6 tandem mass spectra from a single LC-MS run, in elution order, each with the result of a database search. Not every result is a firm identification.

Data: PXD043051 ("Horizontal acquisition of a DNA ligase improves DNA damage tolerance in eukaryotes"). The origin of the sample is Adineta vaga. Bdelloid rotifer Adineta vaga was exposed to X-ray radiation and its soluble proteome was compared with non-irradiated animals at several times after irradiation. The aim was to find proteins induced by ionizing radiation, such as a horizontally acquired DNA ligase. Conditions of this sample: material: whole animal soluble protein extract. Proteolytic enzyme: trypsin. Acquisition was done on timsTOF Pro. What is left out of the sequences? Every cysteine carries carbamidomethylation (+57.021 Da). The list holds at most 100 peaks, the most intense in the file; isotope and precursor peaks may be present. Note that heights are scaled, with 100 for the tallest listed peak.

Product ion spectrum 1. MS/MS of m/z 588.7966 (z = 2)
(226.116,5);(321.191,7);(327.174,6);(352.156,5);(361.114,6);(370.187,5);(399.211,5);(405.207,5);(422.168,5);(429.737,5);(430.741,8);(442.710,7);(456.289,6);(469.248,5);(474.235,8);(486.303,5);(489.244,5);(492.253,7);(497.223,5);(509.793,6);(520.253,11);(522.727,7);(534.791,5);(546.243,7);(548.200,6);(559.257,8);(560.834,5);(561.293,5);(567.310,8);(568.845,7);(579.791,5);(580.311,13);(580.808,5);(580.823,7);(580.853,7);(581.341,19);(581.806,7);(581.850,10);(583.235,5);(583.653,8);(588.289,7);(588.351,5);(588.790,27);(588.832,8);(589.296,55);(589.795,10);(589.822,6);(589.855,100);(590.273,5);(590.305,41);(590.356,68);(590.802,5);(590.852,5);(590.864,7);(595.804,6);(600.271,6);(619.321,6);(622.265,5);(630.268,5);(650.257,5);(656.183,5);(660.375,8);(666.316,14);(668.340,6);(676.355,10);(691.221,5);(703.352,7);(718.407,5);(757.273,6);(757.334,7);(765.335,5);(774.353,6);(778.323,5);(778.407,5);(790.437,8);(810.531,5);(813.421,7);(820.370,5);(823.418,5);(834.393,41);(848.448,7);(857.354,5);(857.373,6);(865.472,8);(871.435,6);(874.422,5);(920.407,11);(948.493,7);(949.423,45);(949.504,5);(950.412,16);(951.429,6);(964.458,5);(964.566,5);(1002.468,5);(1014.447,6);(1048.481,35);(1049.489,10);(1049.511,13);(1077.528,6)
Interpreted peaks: y7 (949.423), y6 (834.393), y8 (1048.481), parent^2+ (588.790), y8 13C (1049.489), b4 (474.235), y5 (703.352), b6-NH3 (757.334), int(DMN) (361.114), b6 (774.353), b8 (1002.468), parent-H2O^2+ (579.791)
Candidate: KVDMNWLDR
P(correct): 90%
Runners-up: none
Formula: C51H81N15O15S

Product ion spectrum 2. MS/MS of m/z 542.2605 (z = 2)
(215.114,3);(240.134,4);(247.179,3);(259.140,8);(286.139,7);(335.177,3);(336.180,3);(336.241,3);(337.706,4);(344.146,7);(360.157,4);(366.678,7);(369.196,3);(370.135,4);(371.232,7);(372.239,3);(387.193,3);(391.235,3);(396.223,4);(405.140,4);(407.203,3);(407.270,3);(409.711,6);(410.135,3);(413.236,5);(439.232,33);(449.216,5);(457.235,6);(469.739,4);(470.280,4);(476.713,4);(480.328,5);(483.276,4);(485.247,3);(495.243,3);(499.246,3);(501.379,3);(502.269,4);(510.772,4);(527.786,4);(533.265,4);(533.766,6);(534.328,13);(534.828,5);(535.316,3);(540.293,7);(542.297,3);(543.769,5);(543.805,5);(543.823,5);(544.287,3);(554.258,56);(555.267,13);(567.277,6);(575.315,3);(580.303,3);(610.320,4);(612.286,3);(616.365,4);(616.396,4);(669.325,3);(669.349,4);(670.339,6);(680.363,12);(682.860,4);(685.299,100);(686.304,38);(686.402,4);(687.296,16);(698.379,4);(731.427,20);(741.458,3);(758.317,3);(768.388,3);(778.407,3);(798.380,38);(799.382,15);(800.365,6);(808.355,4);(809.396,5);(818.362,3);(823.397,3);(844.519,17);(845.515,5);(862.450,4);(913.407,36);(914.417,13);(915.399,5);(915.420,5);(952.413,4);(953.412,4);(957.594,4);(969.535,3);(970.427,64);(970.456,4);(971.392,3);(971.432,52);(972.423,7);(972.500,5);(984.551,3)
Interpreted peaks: y5 (685.299), y8 (970.427), y4 (554.258), y8 13C (971.432), y5 13C (686.304), y6 (798.380), y7 (913.407), y3 (439.232), y6 13C (799.382), y7 13C (914.417), y2-NH3 (259.140), b3 (286.139), y7 13C2 (915.420), y8-NH3 (953.412), b7 (808.355), int(DIM) (360.157), y8-H2O^2+ (476.713), y8-H2O (952.413), int(MDY) (410.135)
Candidate: LGDIMDYTR
P(correct): 99%
Runners-up: none
Formula: C46H74N12O16S

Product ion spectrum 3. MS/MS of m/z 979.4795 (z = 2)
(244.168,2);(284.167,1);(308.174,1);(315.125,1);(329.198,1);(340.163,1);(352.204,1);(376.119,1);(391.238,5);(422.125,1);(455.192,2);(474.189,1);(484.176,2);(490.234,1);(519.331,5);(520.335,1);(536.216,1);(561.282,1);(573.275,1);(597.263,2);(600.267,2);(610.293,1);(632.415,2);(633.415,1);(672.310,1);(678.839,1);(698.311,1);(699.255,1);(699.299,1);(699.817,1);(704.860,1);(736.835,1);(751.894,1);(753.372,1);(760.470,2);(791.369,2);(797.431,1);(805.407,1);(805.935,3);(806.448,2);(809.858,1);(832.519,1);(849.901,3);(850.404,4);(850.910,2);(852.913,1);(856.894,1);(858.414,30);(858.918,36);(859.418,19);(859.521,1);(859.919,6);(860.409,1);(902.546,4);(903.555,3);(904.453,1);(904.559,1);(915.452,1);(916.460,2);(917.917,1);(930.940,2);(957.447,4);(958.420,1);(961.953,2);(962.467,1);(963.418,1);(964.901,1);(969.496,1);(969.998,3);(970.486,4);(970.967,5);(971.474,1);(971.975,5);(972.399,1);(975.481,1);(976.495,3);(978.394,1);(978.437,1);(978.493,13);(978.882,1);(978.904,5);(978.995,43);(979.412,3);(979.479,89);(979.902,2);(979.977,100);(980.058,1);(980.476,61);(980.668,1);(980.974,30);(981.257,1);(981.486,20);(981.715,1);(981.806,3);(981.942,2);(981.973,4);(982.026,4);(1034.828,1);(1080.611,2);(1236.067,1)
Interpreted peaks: parent^2+ 13C (979.977), parent^2+ (979.479), parent^2+ 13C2 (980.476), y15^2+ 13C (858.918), parent^2+ 13C3 (980.974), y15^2+ (858.414), y15^2+ 13C2 (859.418), y15^2+ 13C3 (859.919), parent-NH3^2+ (970.967), y3 (391.238), y4 (519.331), y15-NH3^2+ 13C (850.404), parent-H2O^2+ (970.486), y8 (902.546), y15-NH3^2+ (849.901), y8 13C (903.555), y15-NH3^2+ 13C2 (850.910), y6 (760.470), y2 (244.168), y5 (632.415), int(PNQD) (455.192), y5 13C (633.415), parent-NH3^2+ 13C (971.474), int(PNQ) (340.163), y4 13C (520.335), y8 13C2 (904.559)
Candidate: (ac)-SIPNQDDEDAAQLKFPK
P(correct): 70%
Runners-up: something unlisted, 30%

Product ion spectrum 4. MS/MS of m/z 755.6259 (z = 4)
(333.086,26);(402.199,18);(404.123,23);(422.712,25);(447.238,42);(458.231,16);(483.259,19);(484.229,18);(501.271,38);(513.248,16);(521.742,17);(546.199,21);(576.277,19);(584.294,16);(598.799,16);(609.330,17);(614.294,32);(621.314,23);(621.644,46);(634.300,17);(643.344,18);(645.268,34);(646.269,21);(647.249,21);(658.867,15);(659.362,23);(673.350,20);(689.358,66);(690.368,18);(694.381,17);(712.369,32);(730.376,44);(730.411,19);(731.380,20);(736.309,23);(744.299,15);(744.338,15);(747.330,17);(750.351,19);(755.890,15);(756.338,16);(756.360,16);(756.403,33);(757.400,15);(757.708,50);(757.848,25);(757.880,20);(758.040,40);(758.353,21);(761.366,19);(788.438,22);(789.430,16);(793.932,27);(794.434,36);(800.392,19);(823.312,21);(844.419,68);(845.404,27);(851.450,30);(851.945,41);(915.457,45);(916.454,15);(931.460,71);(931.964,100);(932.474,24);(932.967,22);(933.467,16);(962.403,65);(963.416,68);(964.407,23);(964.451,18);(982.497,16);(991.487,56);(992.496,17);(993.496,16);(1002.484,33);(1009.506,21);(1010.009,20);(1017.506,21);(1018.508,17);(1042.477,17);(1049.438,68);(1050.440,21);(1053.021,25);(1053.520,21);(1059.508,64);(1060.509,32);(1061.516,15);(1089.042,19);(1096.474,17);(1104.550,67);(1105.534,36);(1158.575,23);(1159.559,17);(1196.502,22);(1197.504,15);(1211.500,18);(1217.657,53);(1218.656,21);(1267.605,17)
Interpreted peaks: no ion series assigned
Candidate: no reliable match
Some peaks fit a peptide that may have been co-isolated: DEYSDNVLEWNK, charge 2, m/z 756.34; its peaks: y3 (447.238), y4 (576.277), y5 (689.358), b7 (823.312), y8 (1017.506)

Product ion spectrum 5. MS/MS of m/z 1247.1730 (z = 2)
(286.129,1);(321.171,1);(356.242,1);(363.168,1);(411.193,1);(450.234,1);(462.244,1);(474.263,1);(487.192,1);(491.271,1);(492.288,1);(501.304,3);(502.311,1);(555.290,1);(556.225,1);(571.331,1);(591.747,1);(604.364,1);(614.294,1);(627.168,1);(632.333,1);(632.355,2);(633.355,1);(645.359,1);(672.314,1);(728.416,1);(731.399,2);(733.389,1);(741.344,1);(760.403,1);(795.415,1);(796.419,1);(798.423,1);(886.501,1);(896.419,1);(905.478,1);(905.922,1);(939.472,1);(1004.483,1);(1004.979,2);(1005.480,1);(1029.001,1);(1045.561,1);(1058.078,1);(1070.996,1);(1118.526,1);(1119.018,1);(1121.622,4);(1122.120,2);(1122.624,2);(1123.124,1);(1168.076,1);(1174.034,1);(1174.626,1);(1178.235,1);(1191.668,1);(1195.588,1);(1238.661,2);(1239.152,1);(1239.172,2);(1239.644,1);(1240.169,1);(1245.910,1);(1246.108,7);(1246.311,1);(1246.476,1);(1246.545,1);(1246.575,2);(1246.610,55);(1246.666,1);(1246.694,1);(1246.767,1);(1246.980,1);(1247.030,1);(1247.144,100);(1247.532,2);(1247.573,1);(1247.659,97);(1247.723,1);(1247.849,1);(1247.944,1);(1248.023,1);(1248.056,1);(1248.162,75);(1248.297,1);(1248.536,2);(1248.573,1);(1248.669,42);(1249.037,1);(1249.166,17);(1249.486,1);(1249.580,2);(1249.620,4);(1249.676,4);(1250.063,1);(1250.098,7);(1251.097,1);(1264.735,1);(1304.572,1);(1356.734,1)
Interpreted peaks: no ion series assigned
Candidate: unassigned

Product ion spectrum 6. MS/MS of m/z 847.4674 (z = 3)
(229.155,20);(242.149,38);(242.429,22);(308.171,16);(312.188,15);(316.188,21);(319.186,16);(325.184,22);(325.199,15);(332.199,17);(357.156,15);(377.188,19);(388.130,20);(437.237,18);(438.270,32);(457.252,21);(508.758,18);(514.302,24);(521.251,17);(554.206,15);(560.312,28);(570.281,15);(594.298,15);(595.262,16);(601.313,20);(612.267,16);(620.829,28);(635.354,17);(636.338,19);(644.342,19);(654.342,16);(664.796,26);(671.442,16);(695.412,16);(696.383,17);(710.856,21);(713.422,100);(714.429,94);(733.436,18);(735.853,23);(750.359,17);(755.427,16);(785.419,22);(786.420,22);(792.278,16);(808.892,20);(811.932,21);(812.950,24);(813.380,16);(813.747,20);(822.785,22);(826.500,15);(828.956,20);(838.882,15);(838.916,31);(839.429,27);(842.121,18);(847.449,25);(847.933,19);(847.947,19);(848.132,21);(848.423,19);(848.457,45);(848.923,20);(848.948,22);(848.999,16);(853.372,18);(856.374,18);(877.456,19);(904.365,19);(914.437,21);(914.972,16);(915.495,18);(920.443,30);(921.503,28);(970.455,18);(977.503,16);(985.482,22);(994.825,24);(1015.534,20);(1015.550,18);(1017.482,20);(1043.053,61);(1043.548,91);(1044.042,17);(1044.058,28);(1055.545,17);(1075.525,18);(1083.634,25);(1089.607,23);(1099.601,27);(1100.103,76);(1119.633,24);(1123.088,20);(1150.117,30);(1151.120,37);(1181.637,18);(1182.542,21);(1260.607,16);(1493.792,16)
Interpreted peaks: b8 (713.422), b8 13C (714.429), y19^2+ 13C (1043.548), y19^2+ (1043.053), b3 (242.149), b5-H2O (438.270), y21^2+ (1150.117), y19^2+ 13C2 (1044.058), y20^2+ (1099.601), b4-H2O (325.184), y6-NH3 (696.383), y19^2+ 13C2 (1044.042), b8-H2O (695.412), y7 (826.500)
Candidate: GALTLGTVYASPHDAFIIPELNLK
P(correct): 90%
Runners-up: none
Formula: C118H186N28O34